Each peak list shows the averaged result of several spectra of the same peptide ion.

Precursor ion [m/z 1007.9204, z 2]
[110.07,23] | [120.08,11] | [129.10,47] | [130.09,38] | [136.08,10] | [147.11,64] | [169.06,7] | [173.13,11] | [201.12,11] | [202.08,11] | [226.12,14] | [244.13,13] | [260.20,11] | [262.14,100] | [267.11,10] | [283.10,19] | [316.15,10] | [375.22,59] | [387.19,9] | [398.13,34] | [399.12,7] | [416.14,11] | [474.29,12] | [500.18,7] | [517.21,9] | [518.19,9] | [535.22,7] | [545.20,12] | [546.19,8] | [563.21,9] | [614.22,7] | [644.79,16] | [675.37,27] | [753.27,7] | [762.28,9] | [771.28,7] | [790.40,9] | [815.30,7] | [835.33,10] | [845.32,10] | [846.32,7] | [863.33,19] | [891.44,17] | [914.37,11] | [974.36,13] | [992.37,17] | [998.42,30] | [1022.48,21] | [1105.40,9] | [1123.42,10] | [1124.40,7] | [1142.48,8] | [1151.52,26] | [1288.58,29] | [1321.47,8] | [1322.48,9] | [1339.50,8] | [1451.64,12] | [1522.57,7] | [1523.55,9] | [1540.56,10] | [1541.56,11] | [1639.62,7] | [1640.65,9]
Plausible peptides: {"EGN(deam)DFYHEMTDSNVIDK": "95%"}
PTMs: deamidation on N3 | Chemical formula: C85H123N21O34S | Intensity explained: 61% | Order taken from the database: E1-F5, S12-N13
Annotated peaks: 262.14 y2, 147.11 y1, 375.22 y3, 129.10 y1-H2O, 130.09 y1-NH3, 1288.58 y11, 675.37 y6, 1151.52 y10, 110.07 immonium H, 1022.48 y9, 891.44 y8, 644.79 y11 2+, 244.13 y2-H2O, 474.29 y4, 1451.64 y12, 120.08 immonium F, 202.08 int(SN), 1541.56 b13, 136.08 immonium Y, 267.11 int(HE), 790.40 y7, 1523.55 b13-H2O, 762.28 b13-H2O 2+, 546.19 b5-H2O, 399.12 b4-H2O, 1124.40 b9, 169.06 b2-H2O, 771.28 b13 2+

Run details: The biological material was derived from Escherichia coli. Peptides were fragmented with HCD.